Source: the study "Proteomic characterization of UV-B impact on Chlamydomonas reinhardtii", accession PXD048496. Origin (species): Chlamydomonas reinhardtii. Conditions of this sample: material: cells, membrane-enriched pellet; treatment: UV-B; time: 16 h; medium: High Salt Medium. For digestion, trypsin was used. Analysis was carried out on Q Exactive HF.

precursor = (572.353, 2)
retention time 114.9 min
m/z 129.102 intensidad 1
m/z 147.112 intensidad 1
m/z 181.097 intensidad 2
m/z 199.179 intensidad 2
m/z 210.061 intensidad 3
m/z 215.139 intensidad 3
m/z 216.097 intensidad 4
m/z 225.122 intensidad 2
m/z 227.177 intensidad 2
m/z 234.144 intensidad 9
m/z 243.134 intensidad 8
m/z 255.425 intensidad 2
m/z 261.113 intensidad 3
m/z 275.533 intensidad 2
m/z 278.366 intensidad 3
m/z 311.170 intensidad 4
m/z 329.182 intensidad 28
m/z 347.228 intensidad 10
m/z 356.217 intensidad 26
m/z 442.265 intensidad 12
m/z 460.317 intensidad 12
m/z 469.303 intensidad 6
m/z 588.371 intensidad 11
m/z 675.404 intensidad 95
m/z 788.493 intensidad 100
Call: [+27.9949]-TLILSQLLSK [0.90]
Molecular formula: C52H94N12O16; Matched intensity: 96%; Backbone bonds with an ion: 8 of 9; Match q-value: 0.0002; Source protein: Small ribosomal subunit protein uS2c (rps2, A0A218N8X3); Species: Chlamydomonas reinhardtii
Marked peaks:
ion	m/z
y7	788.493
y6	675.404
internal LSQ	329.182
b3	356.217
internal ILSQ	442.265
y4	460.317
y5	588.371
y3	347.228
y2	234.144
b2	243.134
b4	469.303
internal SQ	216.097
internal LSQ-H2O	311.170
a2	215.139
b2-H2O	225.122
internal LI-CO	199.179
internal LI	227.177
y1	147.112
y1-H2O	129.102